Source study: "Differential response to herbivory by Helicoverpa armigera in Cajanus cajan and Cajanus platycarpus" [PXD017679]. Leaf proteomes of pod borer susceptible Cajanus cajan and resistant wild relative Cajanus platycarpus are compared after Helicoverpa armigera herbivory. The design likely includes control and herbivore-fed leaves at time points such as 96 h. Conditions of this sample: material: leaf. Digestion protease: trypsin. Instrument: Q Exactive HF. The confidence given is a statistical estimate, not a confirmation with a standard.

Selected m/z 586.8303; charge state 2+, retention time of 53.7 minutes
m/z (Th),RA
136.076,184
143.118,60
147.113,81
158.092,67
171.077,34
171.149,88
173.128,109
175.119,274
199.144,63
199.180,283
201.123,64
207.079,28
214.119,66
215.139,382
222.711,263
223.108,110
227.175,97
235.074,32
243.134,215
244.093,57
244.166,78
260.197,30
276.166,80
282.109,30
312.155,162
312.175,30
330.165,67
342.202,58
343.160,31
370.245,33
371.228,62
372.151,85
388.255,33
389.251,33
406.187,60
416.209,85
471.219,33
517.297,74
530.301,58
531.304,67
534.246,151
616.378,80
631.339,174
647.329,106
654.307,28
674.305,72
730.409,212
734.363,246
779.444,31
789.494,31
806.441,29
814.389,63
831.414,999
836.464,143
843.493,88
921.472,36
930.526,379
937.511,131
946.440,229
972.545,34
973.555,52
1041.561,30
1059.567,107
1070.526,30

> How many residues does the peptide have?
Number of residues: 10.

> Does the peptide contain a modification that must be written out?
None.

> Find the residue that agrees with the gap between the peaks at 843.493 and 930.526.
Peak-to-peak difference 87.033; matches serine (S), residue mass 87.032.

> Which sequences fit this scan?
IESIVNEQIK
Conf.: 99%

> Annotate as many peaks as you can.
147.113 y1, 215.139 a2, 243.134 b2, 260.197 y2, 312.155 b3-H2O, 330.165 b3, 343.160 int(VNE), 370.245 y3-H2O, 371.228 y3-NH3, 372.151 int(NEQ), 388.255 y3, 471.219 int(VNEQ), 517.297 y4, 631.339 y5, 730.409 y6, 843.493 y7, 930.526 y8, 1041.561 y9-H2O, 1059.567 y9

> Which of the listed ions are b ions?
b2 and b3.